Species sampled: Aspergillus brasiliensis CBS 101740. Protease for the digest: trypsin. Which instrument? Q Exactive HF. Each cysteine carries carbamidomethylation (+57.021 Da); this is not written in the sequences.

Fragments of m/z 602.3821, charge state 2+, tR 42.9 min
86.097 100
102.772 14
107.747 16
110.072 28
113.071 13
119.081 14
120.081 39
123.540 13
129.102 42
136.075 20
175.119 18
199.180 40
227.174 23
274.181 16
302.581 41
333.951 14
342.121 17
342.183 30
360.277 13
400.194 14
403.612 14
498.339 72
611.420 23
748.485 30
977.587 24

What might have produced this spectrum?
#1 ILTQHIPILR (prob. 0.99)

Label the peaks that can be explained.
86.097 (imm(L/I)) | 498.339 (y4) | 199.180 (a2) | 748.485 (y6) | 110.072 (imm(H)) | 977.587 (y8) | 611.420 (y5) | 227.174 (b2) | 175.119 (y1)

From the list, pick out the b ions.
b2.

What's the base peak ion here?
m/z 86.097 = imm(L/I); the immonium ion of leucine or isoleucine.

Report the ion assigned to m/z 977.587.
m/z 977.587 corresponds to y8, i.e. the last 8 residues (TQHIPILR), charge 1+.